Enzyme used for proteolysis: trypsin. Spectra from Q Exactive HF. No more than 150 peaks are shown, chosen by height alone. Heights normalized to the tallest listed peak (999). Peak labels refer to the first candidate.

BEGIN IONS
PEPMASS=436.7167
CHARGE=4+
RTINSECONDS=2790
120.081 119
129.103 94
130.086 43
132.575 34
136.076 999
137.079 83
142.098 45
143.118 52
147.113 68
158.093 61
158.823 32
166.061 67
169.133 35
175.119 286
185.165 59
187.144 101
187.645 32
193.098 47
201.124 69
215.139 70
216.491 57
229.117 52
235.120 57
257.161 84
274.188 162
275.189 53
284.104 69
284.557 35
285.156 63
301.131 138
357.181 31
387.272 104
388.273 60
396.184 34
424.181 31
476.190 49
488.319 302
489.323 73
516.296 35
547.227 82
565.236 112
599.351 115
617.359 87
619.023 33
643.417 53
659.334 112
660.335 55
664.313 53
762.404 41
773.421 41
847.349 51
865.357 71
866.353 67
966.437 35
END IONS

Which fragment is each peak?
175.119 is y1+ | 274.188 is y2+ | 387.272 is y3+ | 488.319 is y4+ | 617.359 is y5+ | 301.131 is b2+ | 865.357 is b8+ | 158.093 is y1-NH3+ | 257.161 is y2-NH3+ | 599.351 is y5-H2O+ | 847.349 is b8-H2O+ | 424.181 is b8-H2O++ | 187.144 is int(TI-CO) | 215.139 is int(TI) | 235.120 is int(HP) | 565.236 is int(PHGDSA) | 136.076 is imm(Y) | 137.079 is imm(Y) iso1 | 275.189 is y2+ iso1 | 388.273 is y3+ iso1 | 489.323 is y4+ iso1 | 866.353 is b8+ iso1

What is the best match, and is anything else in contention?
YHPHGDSAVYETIVR
Posterior probability: 0.99

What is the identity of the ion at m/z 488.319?
m/z 488.319, ion y4+, the last 4 residues (TIVR), charge 1+.